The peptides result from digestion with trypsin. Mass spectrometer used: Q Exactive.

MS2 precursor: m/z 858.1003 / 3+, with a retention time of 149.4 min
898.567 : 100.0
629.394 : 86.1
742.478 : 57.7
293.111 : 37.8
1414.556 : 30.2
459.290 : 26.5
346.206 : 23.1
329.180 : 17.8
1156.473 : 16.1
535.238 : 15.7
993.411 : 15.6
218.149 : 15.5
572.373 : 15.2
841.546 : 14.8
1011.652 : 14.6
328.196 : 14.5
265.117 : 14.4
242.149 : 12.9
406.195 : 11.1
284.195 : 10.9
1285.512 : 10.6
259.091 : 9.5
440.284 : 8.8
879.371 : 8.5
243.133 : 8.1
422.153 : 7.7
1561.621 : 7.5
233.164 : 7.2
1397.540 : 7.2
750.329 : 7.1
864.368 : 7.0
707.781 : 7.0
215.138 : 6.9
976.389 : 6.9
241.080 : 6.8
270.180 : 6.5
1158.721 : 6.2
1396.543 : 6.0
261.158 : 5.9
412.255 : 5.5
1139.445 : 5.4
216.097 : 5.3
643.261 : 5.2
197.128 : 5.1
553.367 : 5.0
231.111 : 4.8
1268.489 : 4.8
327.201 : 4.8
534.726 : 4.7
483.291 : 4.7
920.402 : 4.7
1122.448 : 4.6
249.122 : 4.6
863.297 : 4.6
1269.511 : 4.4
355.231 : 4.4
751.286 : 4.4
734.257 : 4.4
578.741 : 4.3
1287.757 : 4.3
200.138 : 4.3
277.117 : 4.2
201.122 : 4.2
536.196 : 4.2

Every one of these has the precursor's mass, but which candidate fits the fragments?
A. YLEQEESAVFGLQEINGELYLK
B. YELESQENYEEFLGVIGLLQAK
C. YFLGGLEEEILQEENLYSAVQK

Option B. b and y ions matched: 2 for A, 21 for B and 0 for C.

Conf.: 0.99
Matched peaks: y_2 (218.149) | y_3 (346.206) | y_4 (459.290) | y_5 (572.373) | y_6 (629.394) | y_7 (742.478) | y_8 (841.546) | y_9 (898.567) | y_10 (1011.652) | y_11 (1158.721) | y_12 (1287.757) | b_2 (293.111) | b_3 (406.195) | b_4 (535.238) | b_6 (750.329) | b_7 (879.371) | b_8 (993.411) | b_9 (1156.473) | b_10 (1285.512) | b_11 (1414.556) | b_12 (1561.621) | y_2-18 (200.138) | y_2-17 (201.122) | y_3-18 (328.196) | y_3-17 (329.180) | b_8-17 (976.389) | b_9-17 (1139.445) | b_10-17 (1268.489) | b_11-18 (1396.543) | b_11-17 (1397.540) | a_2 (265.117) | internal EL-28 (215.138) | internal SQ (216.097) | internal FL-28 (233.164) | internal EE-18 (241.080) | internal LQ (242.149) | internal EL (243.133) | internal EF-28 (249.122) | internal EE (259.091) | internal FL (261.158) | internal LGV (270.180) | internal EF (277.117) | internal IGL (284.195) | internal GVIG (327.201) | internal LLQ (355.231) | internal GLLQ (412.255) | internal YEE (422.153) | internal ENYE (536.196)